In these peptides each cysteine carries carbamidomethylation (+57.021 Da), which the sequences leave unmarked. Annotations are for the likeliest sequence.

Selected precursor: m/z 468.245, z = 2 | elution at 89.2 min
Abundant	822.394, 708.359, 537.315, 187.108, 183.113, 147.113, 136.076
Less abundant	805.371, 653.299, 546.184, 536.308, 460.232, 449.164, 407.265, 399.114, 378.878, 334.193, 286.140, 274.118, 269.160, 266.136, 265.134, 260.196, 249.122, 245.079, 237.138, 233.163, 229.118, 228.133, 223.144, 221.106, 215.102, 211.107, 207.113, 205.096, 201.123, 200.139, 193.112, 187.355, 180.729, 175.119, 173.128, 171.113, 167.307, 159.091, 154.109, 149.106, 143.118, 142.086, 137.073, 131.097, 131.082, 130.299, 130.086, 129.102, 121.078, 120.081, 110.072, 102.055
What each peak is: 147.113 y1, 260.196 y2, 407.265 y3, 536.308 y4, 708.359 y6, 822.394 y7, 228.133 b2, 129.102 y1-H2O, 130.086 y1-NH3, 805.371 y7-NH3, 211.107 b2-NH3, 200.139 a2, 449.164 int(GDEF), 102.055 imm(E), 120.081 imm(F)
Sequence: LNGDEFIK
Match confidence: 99%
Share of listed intensity explained: 30% | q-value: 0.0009 | Measured neutral mass: 934.475 Da | Residues the ladder does not order: G3-D4

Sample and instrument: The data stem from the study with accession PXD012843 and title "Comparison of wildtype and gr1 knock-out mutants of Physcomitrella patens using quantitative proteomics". The sample is from Physcomitrium patens. The sample: material: protonema; treatment: high light; time: 1 h; mixed genotypes: wild type background (plastid roGFP2 sensor line) and gr1 knockout. For digestion, trypsin was used. The fragmentation method was HCD, and the measurements were made on Q Exactive.